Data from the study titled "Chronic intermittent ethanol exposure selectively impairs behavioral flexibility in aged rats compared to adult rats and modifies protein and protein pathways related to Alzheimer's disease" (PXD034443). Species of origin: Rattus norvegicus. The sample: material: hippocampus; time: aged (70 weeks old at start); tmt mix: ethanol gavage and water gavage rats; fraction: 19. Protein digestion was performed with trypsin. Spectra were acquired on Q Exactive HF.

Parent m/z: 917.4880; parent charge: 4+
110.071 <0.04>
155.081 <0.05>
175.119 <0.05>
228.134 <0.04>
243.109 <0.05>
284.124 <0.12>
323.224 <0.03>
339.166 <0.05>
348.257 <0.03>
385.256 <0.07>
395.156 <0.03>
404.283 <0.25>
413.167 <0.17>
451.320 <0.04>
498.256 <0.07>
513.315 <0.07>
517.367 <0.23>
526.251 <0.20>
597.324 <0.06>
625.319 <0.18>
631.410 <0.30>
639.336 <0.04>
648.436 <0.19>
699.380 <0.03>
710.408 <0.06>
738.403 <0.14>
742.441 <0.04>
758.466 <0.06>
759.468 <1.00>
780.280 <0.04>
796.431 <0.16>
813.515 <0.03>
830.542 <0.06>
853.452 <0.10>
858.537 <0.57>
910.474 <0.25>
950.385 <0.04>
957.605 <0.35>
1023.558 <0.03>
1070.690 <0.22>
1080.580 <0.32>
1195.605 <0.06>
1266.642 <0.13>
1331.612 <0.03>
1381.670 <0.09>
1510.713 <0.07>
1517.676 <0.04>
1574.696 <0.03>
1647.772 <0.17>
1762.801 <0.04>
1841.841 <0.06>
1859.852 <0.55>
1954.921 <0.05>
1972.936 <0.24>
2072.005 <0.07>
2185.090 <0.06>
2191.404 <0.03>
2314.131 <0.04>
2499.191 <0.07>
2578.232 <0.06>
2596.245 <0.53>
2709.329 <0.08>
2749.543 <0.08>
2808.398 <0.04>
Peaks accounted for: y1 175.119, y3 385.256, y4 513.315, y6 699.380, y7 796.431, y8 853.452, y9 910.474, y10 1023.558, y11 1080.580, y12 1195.605, y13 1266.642, y14 1381.670, y15 1510.713, y16 1647.772, y17 1762.801, y18 1859.852, y19 1972.936, y20 2072.005, y21 2185.090, y22 2314.131, b1 404.283, b2 517.367, b3 631.410, b4 759.468, b5 858.537, b6 957.605, b7 1070.690, y18-H2O 1841.841, y19-H2O 1954.921, b4-NH3 742.441, a5 830.542, internal PG 155.081, internal LN 228.134, internal NQ 243.109, internal PGE 284.124, internal PGEE 413.167, internal PGEEL 526.251, internal PGEELV 625.319, immonium H 110.071
Call: [+304.2071]-VLNQVVLPGEELVLPDHEDADGLGGPGEQPLR (high)
Mods: a TMTpro tag on the N-terminus
Chemical formula: C155[13C]7H261N41[15N]2O53
Calculated monoisotopic mass: 3665.9225 Da
Error: +0.1 ppm
Bond coverage: 27 of 31
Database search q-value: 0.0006
Neutral mass: 3665.923 Da